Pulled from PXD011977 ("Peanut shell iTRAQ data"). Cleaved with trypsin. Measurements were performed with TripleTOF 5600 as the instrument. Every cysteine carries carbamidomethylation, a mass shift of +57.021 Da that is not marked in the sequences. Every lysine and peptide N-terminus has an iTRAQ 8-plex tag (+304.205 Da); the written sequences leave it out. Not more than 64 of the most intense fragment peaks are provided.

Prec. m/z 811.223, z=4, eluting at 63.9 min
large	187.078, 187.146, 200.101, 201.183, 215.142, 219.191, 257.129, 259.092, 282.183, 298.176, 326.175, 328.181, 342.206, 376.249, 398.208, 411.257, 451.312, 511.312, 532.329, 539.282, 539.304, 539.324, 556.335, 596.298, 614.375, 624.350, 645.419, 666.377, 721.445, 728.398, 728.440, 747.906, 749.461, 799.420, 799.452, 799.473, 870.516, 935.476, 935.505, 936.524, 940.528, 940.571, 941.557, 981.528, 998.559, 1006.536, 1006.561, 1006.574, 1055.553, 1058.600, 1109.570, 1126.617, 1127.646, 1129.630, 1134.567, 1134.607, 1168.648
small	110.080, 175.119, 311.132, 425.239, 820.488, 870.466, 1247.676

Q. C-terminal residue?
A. Lysine (K)

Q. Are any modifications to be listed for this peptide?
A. No reportable modification.

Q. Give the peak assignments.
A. 451.312 (y1 +K) | 614.375 (y2 +Y) | 799.452 (y4 +AN) | 998.559 (y6 +QA) | 1126.617 (y7 +Q) | 376.249 (b1 +A) | 539.304 (b2 +Y) | 749.461 (b4 +PL) | 820.488 (b5 +A) | 935.505 (b6 +D) | 1006.561 (b7 +A) | 1134.607 (b8 +Q) | 1247.676 (b9 +L) | 981.528 (y6-NH3) | 1109.570 (y7-NH3) | 511.312 (a2) | 282.183 (internal-PLA) | 596.298 (internal-PLADAQ)

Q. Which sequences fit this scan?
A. AYPLADAQLTITILDLVQQAANYK
Assignment confidence: very high
Could also be: nothing close

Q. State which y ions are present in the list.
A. y1, y2, y4, y6 and y7.

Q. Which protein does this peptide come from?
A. Ribosomal protein eL8/eL30/eS12/Gadd45 domain-containing protein (Ahy_A01g000462, A0A444WXD4), residues 10 to 33.